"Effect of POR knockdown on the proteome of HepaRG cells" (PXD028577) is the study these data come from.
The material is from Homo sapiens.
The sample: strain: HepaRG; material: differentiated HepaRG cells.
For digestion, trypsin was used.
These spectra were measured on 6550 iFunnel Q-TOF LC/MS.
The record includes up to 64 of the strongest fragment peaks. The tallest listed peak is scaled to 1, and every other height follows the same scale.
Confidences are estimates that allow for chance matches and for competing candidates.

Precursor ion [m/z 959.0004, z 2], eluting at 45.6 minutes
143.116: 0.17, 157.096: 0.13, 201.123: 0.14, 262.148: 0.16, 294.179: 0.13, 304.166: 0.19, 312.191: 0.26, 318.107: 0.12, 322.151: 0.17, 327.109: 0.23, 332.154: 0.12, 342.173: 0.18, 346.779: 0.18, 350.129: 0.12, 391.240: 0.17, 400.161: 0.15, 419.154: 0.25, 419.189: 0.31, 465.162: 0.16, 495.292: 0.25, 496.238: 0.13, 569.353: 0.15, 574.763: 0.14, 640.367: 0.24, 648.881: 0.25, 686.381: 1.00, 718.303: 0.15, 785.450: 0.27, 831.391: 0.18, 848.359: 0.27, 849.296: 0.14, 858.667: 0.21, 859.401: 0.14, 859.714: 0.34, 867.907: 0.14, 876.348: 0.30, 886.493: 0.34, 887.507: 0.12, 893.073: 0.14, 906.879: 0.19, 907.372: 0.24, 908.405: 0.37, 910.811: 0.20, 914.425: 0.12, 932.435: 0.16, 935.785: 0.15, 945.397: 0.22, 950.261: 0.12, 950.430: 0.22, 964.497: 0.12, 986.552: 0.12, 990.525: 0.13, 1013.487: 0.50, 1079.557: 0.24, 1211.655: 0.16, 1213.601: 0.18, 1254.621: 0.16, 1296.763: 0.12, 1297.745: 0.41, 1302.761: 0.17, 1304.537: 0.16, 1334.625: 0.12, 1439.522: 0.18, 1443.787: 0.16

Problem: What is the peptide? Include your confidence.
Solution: [+43.0058]-LFDSDPITVTVPVEVSR
Chance of being right: 0.90

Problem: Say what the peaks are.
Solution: 157.096 b1+ | 262.148 y2+ | 294.179 internal PIT-H2O | 304.166 b2+ | 312.191 internal PIT | 419.189 b3+ | 465.162 internal FDSD | 640.367 y12-NH3++ | 648.881 y12++ | 686.381 y6+ | 718.303 b6+ | 785.450 y7+ | 831.391 b7+ | 886.493 y8+ | 914.425 b8-H2O+ | 932.435 b8+ | 1013.487 b9-H2O+ | 1213.601 b11-H2O+ | 1296.763 y12+